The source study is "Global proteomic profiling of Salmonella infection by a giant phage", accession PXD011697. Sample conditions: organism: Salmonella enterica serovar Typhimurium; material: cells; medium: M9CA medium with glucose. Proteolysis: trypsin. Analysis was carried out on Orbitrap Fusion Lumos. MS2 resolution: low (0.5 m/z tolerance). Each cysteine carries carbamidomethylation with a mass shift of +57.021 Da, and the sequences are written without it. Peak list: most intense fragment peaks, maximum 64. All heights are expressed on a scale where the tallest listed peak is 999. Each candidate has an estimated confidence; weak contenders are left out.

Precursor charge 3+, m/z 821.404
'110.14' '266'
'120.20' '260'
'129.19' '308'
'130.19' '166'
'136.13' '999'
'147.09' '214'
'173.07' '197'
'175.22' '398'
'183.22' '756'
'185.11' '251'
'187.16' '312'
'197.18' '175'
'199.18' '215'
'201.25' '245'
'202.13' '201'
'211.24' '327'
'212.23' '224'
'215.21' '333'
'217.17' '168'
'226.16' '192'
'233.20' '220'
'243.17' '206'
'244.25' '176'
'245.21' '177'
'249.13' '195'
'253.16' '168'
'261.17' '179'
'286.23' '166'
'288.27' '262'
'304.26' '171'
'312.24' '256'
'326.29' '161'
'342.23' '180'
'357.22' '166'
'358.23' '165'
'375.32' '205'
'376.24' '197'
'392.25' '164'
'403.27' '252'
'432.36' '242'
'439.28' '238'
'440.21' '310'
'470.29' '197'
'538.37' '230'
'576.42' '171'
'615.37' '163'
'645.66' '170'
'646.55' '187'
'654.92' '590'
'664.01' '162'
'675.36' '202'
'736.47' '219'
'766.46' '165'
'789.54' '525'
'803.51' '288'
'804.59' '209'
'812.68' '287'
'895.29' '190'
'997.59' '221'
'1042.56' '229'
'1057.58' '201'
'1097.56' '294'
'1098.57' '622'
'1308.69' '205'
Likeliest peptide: no peptide assigned